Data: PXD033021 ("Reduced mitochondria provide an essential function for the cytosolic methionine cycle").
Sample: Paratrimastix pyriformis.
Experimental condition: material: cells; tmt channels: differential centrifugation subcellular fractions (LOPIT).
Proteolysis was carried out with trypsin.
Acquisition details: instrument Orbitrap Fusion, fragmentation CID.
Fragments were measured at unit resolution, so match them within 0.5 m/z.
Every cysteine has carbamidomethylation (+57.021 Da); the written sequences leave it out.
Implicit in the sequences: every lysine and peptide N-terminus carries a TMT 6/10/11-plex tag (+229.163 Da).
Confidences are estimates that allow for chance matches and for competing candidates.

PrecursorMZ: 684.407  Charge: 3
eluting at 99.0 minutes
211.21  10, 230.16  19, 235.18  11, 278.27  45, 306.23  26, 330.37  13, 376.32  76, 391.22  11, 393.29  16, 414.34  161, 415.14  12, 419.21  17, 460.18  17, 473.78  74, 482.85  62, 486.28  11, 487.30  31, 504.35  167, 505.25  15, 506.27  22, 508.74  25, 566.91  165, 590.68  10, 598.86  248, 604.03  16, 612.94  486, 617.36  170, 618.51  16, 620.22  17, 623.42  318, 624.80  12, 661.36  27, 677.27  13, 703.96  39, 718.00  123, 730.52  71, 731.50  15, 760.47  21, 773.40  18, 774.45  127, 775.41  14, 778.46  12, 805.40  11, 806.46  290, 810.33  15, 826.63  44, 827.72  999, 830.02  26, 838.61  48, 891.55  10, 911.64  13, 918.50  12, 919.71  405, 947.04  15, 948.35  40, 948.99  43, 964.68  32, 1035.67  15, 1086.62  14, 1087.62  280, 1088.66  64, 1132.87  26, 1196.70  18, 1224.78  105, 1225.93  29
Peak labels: y5 at 827.72 | b9^2+ at 612.94 | b6 at 919.71 | y9^2+ at 623.42 | b5 at 806.46 | b8 at 1087.62 | y3 at 617.36 | y2 at 504.35 | y8^2+ at 566.91 | y5^2+ at 414.34 | b12^2+ at 774.45 | b11^2+ at 718.00 | b9 at 1224.78 | y1 at 376.32 | y4 at 730.52 | b8 M+1 at 1088.66 | y6^2+ at 482.85 | b13^2+ at 838.61 | y6 at 964.68 | y2-17 at 487.30 | b9 M+1 at 1225.93 | b10^2+ at 661.36 | y8 at 1132.87 | b7^2+ at 508.74 | b2 at 506.27 | y3 M+1 at 618.51 | y4 M+1 at 731.50 | y2 M+1 at 505.25 | y7 at 1035.67
Best match: YINGELPAHPLIQK (near certain, 99%)
Chemical formula: C90[13C]8H157N21[15N]2O24 | Calculated monoisotopic mass: 2050.1981 Da | Explained intensity: 82% | Bonds covered: 10 of 13 | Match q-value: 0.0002 | From protein: E3 ubiquitin-protein ligase HERC2 (PAPYR_6903, A0ABQ8UH86) | Species: Paratrimastix pyriformis | Neutral mass: 2050.199 Da | Order not shown by the fragments: Y1-I2, N3-E5